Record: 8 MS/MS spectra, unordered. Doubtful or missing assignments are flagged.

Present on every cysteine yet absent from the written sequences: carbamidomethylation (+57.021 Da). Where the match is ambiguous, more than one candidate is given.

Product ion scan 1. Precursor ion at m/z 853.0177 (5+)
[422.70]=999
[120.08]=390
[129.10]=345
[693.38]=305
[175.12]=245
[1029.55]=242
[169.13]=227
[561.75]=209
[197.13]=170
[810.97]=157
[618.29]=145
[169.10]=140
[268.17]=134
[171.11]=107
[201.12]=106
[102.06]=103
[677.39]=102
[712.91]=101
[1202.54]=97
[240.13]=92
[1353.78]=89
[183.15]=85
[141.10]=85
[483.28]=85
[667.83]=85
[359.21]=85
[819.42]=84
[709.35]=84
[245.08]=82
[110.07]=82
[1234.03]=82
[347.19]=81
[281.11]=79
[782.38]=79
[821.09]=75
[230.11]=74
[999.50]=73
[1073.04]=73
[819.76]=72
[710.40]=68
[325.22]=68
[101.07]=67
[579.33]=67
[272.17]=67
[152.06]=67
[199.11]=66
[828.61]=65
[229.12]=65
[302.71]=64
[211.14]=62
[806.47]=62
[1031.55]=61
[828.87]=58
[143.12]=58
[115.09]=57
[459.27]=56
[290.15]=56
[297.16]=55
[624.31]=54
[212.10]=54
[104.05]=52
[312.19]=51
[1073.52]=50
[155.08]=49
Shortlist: no peptide assigned

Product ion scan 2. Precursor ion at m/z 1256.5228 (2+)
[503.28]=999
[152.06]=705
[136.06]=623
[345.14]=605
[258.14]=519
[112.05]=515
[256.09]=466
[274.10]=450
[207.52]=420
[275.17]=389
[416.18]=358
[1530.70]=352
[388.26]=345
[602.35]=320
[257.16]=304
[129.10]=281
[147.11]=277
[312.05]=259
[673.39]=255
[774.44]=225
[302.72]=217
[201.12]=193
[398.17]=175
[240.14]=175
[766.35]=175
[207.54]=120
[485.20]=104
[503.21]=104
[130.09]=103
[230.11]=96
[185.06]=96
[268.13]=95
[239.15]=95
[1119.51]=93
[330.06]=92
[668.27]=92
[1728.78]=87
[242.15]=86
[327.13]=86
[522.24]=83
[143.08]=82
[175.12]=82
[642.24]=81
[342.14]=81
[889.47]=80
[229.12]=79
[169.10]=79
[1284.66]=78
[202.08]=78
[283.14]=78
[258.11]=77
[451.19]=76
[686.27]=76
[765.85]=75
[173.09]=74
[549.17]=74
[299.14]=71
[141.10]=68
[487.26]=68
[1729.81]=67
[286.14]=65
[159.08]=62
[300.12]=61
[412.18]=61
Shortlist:
1. DSAAASNS[Phospho]PTPANEDDDTAVDIQK (confidence 95%)
Chemical formula: C97H155N28O48P | Residues whose order the peaks leave open: D1-A3, N7-S8, P9-T10, P11-E14
Fragment annotation:
[503.28]=999 (y4)
[152.06]=705 (?)
[136.06]=623 (?)
[345.14]=605 (b4)
[258.14]=519 (y2-NH3)
[112.05]=515 (?)
[256.09]=466 (b3-H2O)
[274.10]=450 (b3)
[207.52]=420 (?)
[275.17]=389 (y2)
[416.18]=358 (b5)
[1530.70]=352 (y14)
[388.26]=345 (y3)
[602.35]=320 (y5)
[257.16]=304 (y2-H2O)
[129.10]=281 (y1-H2O)
[147.11]=277 (y1)
[312.05]=259 (?)
[673.39]=255 (y6)
[774.44]=225 (y7)
[302.72]=217 (?)
[201.12]=193 (int(DI-CO))
[398.17]=175 (b5-H2O)
[240.14]=175 (?)
[766.35]=175 (?)
[207.54]=120 (?)
[485.20]=104 (b6-H2O)
[503.21]=104 (b6)
[130.09]=103 (y1-NH3)
[230.11]=96 (int(SAA))
[185.06]=96 (b2-H2O)
[268.13]=95 (?)
[239.15]=95 (?)
[1119.51]=93 (y10)
[330.06]=92 (?)
[668.27]=92 (?)
[1728.78]=87 (y16)
[242.15]=86 (int(IQ))
[327.13]=86 (b4-H2O)
[522.24]=83 (?)
[143.08]=82 (int(AA))
[175.12]=82 (?)
[642.24]=81 (int(PANEDD))
[342.14]=81 (?)
[889.47]=80 (y8)
[229.12]=79 (int(DI))
[169.10]=79 (int(PA))
[1284.66]=78 (?)
[202.08]=78 (int(SN))
[283.14]=78 (int(PAN))
[258.11]=77 (?)
[451.19]=76 (?)
[686.27]=76 (b8-H3PO4)
[765.85]=75 (y14²⁺)
[173.09]=74 (int(TA))
[549.17]=74 (?)
[299.14]=71 (?)
[141.10]=68 (int(PA-CO))
[487.26]=68 (?)
[1729.81]=67 (y16 isotope)
[286.14]=65 (int(AVD))
[159.08]=62 (int(SA))
[300.12]=61 (?)
[412.18]=61 (int(PANE))

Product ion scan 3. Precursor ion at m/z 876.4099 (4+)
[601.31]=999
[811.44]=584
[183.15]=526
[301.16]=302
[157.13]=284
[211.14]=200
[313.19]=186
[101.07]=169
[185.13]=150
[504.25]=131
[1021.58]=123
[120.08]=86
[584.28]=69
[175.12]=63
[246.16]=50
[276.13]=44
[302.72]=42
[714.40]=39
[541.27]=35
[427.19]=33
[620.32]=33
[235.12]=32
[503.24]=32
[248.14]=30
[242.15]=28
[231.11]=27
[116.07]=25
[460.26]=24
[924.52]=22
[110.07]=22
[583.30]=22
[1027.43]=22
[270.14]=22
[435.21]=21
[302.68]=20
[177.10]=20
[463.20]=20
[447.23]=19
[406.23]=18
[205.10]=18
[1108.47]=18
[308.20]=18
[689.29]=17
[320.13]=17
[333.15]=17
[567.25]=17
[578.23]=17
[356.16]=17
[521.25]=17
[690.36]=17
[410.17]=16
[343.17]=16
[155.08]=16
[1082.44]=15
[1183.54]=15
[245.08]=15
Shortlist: not identified

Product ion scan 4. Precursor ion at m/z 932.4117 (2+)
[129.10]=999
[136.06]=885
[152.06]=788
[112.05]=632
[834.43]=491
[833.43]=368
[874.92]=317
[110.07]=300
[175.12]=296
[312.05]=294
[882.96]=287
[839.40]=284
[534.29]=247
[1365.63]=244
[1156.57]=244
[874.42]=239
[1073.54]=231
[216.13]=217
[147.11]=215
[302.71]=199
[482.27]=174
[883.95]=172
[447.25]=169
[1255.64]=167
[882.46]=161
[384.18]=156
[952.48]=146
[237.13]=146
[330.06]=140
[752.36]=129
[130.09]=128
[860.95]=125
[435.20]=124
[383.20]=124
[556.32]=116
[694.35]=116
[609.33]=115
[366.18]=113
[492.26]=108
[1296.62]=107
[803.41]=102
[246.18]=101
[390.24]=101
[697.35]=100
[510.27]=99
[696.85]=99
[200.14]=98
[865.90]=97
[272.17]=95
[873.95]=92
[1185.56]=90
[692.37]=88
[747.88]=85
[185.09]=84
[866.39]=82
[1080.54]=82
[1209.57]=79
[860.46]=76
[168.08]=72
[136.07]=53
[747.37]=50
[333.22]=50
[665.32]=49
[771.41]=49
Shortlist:
1. QGSKS[Phospho]SEQLSSMSGGSVK (confidence 90%)
2. QGSKSS[Phospho]EQLSSMSGGSVK (confidence 5%)
Chemical formula: C70H123N22O33PS | Residues whose order the peaks leave open: Q1-S5
Fragment annotation (first sequence):
[129.10]=999 (y1-H2O)
[136.06]=885 (?)
[152.06]=788 (?)
[112.05]=632 (?)
[834.43]=491 (?)
[833.43]=368 (?)
[874.92]=317 (?)
[110.07]=300 (?)
[175.12]=296 (?)
[312.05]=294 (?)
[882.96]=287 (?)
[839.40]=284 (y9)
[534.29]=247 (y6)
[1365.63]=244 (y14-H3PO4)
[1156.57]=244 (?)
[874.42]=239 (?)
[1073.54]=231 (?)
[216.13]=217 (?)
[147.11]=215 (y1)
[302.71]=199 (?)
[482.27]=174 (?)
[883.95]=172 (?)
[447.25]=169 (y5)
[1255.64]=167 (?)
[882.46]=161 (?)
[384.18]=156 (b4-NH3)
[952.48]=146 (y10)
[237.13]=146 (?)
[330.06]=140 (?)
[752.36]=129 (y8)
[130.09]=128 (y1-NH3)
[860.95]=125 (?)
[435.20]=124 (?)
[383.20]=124 (b4-H2O)
[556.32]=116 (?)
[694.35]=116 (?)
[609.33]=115 (?)
[366.18]=113 (?)
[492.26]=108 (?)
[1296.62]=107 (y13)
[803.41]=102 (?)
[246.18]=101 (y2)
[390.24]=101 (y4)
[697.35]=100 (?)
[510.27]=99 (?)
[696.85]=99 (?)
[200.14]=98 (?)
[865.90]=97 (?)
[272.17]=95 (?)
[873.95]=92 (?)
[1185.56]=90 (?)
[692.37]=88 (?)
[747.88]=85 (y15-H3PO4²⁺ isotope)
[185.09]=84 (?)
[866.39]=82 (?)
[1080.54]=82 (y11)
[1209.57]=79 (y12)
[860.46]=76 (?)
[168.08]=72 (b2-H2O)
[136.07]=53 (?)
[747.37]=50 (y15-H3PO4²⁺)
[333.22]=50 (y3)
[665.32]=49 (y7)
[771.41]=49 (?)

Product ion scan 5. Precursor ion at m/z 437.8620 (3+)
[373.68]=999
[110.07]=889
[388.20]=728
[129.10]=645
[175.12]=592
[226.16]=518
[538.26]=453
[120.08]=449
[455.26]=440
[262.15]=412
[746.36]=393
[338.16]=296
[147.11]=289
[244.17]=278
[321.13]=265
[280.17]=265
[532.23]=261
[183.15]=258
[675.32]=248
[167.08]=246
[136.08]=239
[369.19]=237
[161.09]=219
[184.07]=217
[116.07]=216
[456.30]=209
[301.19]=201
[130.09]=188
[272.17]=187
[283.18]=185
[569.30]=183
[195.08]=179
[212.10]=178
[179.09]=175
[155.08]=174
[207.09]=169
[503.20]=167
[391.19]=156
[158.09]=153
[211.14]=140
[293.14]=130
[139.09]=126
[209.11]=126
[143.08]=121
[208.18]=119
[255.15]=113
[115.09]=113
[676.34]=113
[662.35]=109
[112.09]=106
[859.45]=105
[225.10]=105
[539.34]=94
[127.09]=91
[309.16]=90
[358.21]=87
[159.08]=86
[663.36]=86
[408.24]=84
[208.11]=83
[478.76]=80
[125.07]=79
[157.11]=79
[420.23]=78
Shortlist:
1. TSS[Phospho]PLAHFESR (confidence 45%)
2. TS[Phospho]SPLAHFESR (confidence 35%)
3. T[Phospho]SSPLAHFESR (confidence 15%)
Fragment annotation (first sequence):
[373.68]=999 (y6²⁺)
[110.07]=889 (imm H)
[388.20]=728 (?)
[129.10]=645 (?)
[175.12]=592 (y1)
[226.16]=518 (?)
[538.26]=453 (y4)
[120.08]=449 (imm F)
[455.26]=440 (?)
[262.15]=412 (y2)
[746.36]=393 (y6)
[338.16]=296 (y5²⁺)
[147.11]=289 (?)
[244.17]=278 (?)
[321.13]=265 (?)
[280.17]=265 (?)
[532.23]=261 (?)
[183.15]=258 (?)
[675.32]=248 (y5)
[167.08]=246 (?)
[136.08]=239 (?)
[369.19]=237 (?)
[161.09]=219 (a2)
[184.07]=217 (?)
[116.07]=216 (?)
[456.30]=209 (?)
[301.19]=201 (?)
[130.09]=188 (?)
[272.17]=187 (?)
[283.18]=185 (?)
[569.30]=183 (?)
[195.08]=179 (?)
[212.10]=178 (?)
[179.09]=175 (?)
[155.08]=174 (?)
[207.09]=169 (?)
[503.20]=167 (?)
[391.19]=156 (y3)
[158.09]=153 (y1-NH3)
[211.14]=140 (?)
[293.14]=130 (?)
[139.09]=126 (?)
[209.11]=126 (?)
[143.08]=121 (?)
[208.18]=119 (?)
[255.15]=113 (?)
[115.09]=113 (?)
[676.34]=113 (b7-H3PO4)
[662.35]=109 (?)
[112.09]=106 (imm R-NH3)
[859.45]=105 (y7)
[225.10]=105 (?)
[539.34]=94 (?)
[127.09]=91 (?)
[309.16]=90 (?)
[358.21]=87 (?)
[159.08]=86 (?)
[663.36]=86 (?)
[408.24]=84 (?)
[208.11]=83 (?)
[478.76]=80 (y8²⁺)
[125.07]=79 (?)
[157.11]=79 (y1-H2O)
[420.23]=78 (?)

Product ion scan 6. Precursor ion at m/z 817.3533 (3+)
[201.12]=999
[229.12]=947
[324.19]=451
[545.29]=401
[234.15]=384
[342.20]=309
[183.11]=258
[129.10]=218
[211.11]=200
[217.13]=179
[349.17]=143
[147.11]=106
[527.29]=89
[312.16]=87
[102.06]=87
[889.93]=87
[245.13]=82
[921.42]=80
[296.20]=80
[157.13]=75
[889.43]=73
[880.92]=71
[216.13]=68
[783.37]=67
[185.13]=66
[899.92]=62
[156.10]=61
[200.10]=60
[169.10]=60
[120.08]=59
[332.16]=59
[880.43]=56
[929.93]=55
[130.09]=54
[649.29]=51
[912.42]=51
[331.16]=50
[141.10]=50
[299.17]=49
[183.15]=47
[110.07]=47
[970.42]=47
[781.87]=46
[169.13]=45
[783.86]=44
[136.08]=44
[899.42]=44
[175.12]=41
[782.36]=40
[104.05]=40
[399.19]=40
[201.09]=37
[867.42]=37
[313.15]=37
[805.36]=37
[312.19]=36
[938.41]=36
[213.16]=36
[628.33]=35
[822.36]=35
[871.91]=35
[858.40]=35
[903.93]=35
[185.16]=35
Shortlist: not identified

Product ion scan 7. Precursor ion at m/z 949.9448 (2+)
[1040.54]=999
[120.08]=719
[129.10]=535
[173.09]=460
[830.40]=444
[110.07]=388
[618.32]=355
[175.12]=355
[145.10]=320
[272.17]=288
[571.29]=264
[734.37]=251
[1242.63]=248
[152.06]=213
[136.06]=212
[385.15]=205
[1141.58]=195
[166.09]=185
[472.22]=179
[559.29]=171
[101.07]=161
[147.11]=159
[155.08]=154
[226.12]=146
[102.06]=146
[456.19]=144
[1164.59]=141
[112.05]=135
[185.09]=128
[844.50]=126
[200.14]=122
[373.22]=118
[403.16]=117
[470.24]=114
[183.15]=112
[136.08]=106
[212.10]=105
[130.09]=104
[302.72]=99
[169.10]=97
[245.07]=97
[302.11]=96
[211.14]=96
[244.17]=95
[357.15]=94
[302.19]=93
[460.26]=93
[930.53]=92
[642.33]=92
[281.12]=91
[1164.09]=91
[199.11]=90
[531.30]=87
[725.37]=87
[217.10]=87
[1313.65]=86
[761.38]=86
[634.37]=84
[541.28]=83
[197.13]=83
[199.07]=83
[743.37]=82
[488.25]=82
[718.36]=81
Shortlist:
1. LSFGT[Phospho]ATTPLPDASSTPR (confidence 55%)
2. LS[Phospho]FGTATTPLPDASSTPR (confidence 40%)
Fragment annotation (first sequence):
[1040.54]=999 (y10)
[120.08]=719 (imm F)
[129.10]=535 (?)
[173.09]=460 (?)
[830.40]=444 (y8)
[110.07]=388 (?)
[618.32]=355 (y6)
[175.12]=355 (y1)
[145.10]=320 (?)
[272.17]=288 (y2)
[571.29]=264 (?)
[734.37]=251 (?)
[1242.63]=248 (y12)
[152.06]=213 (?)
[136.06]=212 (?)
[385.15]=205 (?)
[1141.58]=195 (y11)
[166.09]=185 (?)
[472.22]=179 (?)
[559.29]=171 (b6-H3PO4)
[101.07]=161 (?)
[147.11]=159 (?)
[155.08]=154 (?)
[226.12]=146 (?)
[102.06]=146 (?)
[456.19]=144 (?)
[1164.59]=141 (?)
[112.05]=135 (?)
[185.09]=128 (?)
[844.50]=126 (?)
[200.14]=122 (?)
[373.22]=118 (y3)
[403.16]=117 (?)
[470.24]=114 (?)
[183.15]=112 (?)
[136.08]=106 (?)
[212.10]=105 (?)
[130.09]=104 (?)
[302.72]=99 (?)
[169.10]=97 (?)
[245.07]=97 (?)
[302.11]=96 (?)
[211.14]=96 (?)
[244.17]=95 (?)
[357.15]=94 (?)
[302.19]=93 (?)
[460.26]=93 (y4)
[930.53]=92 (?)
[642.33]=92 (?)
[281.12]=91 (?)
[1164.09]=91 (?)
[199.11]=90 (?)
[531.30]=87 (?)
[725.37]=87 (?)
[217.10]=87 (?)
[1313.65]=86 (?)
[761.38]=86 (b8-H3PO4)
[634.37]=84 (?)
[541.28]=83 (?)
[197.13]=83 (?)
[199.07]=83 (?)
[743.37]=82 (?)
[488.25]=82 (b5-H3PO4)
[718.36]=81 (?)

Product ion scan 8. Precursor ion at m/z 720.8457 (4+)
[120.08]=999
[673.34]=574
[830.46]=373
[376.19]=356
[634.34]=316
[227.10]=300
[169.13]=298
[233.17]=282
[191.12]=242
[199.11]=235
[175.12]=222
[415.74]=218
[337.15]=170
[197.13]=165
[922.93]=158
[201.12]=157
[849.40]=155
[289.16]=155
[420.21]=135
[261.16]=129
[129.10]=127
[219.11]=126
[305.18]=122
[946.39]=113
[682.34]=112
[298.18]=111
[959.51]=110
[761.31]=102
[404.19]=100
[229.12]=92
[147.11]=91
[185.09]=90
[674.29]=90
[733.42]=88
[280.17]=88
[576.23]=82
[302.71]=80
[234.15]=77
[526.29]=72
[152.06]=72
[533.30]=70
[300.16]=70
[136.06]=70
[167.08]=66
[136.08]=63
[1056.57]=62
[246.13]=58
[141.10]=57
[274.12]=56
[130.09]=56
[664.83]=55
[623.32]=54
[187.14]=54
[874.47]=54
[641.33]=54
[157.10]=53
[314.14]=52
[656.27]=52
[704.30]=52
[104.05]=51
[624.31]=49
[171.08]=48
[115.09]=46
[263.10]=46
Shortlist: no peptide assigned

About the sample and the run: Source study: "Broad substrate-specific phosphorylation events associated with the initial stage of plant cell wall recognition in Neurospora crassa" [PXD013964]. Sample organism: Neurospora crassa. Analysis was carried out on Q Exactive.